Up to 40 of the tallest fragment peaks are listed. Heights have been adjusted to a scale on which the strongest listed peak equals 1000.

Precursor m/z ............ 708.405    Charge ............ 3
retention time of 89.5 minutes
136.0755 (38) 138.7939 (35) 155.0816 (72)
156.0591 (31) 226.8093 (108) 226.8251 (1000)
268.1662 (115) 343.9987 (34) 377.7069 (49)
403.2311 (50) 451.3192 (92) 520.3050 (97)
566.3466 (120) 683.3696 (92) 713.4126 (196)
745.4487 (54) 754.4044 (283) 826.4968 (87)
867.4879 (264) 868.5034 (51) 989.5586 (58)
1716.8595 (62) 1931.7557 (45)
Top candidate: [TMTpro]-SQYAIPGLYLFDK[TMTpro] (0.99)
Matched intensity: 50%; Cleavages seen: 9 of 12; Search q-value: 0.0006; Source protein: Glucose-1-phosphate thymidylyltransferase (rfbA, Q6MLY3); Location: 171-183; Protein's organism: Bdellovibrio bacteriovorus; Neutral mass: 2122.193 Da; Residues whose order the peaks leave open: S1-Q2, P6-L8
Ions assigned:
m/z 754.40: b4
m/z 867.49: b5
m/z 713.41: y3
m/z 566.35: y2
m/z 268.17: IPG internal
m/z 520.31: b2
m/z 451.32: y1
m/z 683.37: b3
m/z 826.50: y4
m/z 155.08: PG internal
m/z 989.56: y5
m/z 136.08: immonium Y

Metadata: The specimen is from Bdellovibrio bacteriovorus HD100. Sample conditions: strain: HD100 and K-12 MG1655; material: cell pellet; genotype: wild type; medium: Ca/HEPES buffer. Enzyme used for proteolysis: trypsin. Recorded on Orbitrap Fusion Lumos.